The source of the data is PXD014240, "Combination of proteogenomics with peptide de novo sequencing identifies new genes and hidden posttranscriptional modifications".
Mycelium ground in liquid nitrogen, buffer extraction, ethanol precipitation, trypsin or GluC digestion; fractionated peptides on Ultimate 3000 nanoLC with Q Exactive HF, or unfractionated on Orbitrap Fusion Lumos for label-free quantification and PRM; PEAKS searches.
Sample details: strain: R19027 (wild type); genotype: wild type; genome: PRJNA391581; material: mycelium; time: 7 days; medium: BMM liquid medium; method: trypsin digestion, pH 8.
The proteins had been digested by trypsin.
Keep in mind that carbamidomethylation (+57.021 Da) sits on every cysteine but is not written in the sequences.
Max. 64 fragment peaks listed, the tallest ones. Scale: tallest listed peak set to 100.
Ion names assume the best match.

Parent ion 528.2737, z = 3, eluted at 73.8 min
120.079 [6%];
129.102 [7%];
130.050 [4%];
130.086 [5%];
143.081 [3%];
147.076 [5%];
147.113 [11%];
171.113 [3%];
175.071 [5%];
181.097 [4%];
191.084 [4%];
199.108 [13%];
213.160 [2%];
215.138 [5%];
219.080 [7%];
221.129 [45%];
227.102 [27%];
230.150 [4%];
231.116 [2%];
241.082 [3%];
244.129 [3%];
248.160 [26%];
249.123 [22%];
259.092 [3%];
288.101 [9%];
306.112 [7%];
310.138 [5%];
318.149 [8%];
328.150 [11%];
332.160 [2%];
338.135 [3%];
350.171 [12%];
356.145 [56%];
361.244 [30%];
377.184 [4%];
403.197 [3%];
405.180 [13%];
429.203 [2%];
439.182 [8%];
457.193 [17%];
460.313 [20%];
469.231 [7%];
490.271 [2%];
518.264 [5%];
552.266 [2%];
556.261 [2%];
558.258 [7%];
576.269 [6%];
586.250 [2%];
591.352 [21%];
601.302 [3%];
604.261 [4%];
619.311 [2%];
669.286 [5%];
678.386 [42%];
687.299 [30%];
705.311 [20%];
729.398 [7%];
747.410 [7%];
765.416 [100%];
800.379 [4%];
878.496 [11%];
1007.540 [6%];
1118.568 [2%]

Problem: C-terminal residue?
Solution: Residue: lysine (K).

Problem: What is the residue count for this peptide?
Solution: 14 residues.

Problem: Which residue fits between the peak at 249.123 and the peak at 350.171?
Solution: Observed difference: 101.048. Matching residue: threonine (T). Residue mass: 101.048.

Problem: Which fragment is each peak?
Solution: y(1) +K (147.113); y(2) +T (248.160); y(3) +L (361.244); y(4) +V (460.313); y(5) +M (591.352); y(6) +S (678.386); y(7) +S (765.416); y(8) +I (878.496); y(9) +E (1007.540); b(2) +TF (249.123); b(3) +T (350.171); b(5) +PE (576.269); b(6) +E (705.311); y(1)-H2O (129.102); y(1)-NH3 (130.086); y(2)-H2O (230.150); y(7)-H2O (747.410); y(10)-H2O (1118.568); b(2)-H2O (231.116); b(3)-H2O (332.160); b(5)-H2O (558.258); b(6)-H2O (687.299); b(7)-H2O (800.379); a(2) (221.129); internal SS-CO (147.076); internal TP-CO (171.113); internal SS (175.071); internal TP-H2O (181.097); internal SM-CO (191.084); internal TP (199.108); internal VL (213.160); internal LT (215.138); internal SM (219.080); internal PE (227.102); internal EE-H2O (241.082); internal EE (259.092); internal SSM-H2O (288.101); internal SSM (306.112); internal TPE-H2O (310.138); internal SMV (318.149); internal TPE (328.150); internal PEE-H2O (338.135); internal PEE (356.145); internal SSMV (405.180); internal TPEE (457.193); internal PEEI (469.231); internal PEEIS (556.261); immonium F (120.079)

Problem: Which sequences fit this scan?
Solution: TFTPEEISSMVLTK
How sure: 99%

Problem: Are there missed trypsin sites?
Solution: Zero missed sites.

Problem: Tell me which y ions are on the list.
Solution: y1, y2, y3, y4, y5, y6, y7, y8 and y9.

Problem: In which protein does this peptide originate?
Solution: Heat shock protein 70 (SMACR_08900, A0A8S8ZGZ7), residues 111 to 124.